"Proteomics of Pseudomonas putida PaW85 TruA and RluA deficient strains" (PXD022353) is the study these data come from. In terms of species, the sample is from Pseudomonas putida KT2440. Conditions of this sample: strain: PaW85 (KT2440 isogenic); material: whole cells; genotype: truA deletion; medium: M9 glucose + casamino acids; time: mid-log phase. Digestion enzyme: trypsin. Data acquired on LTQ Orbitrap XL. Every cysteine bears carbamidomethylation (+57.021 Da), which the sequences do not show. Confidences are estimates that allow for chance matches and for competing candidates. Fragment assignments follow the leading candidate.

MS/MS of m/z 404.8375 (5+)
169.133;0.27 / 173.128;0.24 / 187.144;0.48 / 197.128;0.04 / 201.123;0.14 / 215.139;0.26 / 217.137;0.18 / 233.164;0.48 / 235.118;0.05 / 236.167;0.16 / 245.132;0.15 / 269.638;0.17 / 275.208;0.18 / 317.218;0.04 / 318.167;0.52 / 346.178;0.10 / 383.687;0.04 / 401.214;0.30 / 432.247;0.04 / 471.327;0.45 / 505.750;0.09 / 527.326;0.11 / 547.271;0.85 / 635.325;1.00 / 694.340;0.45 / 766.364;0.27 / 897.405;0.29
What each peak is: y_2 +KK = 275.208, y_4 +PV = 471.327, y_4 2+ = 236.167, b_2 +LT = 215.139, b_2-H2O = 197.128, a_2 = 187.144
Hits:
1. LTAKVPVHFINEEAPVKK [low, 60%]
Probably mixed in: VTIMMPHPER/3 at m/z 404.21, with b_2 = 201.123, y_3 = 401.214, y_5 = 635.325, y_6 = 766.364, y_7 = 897.405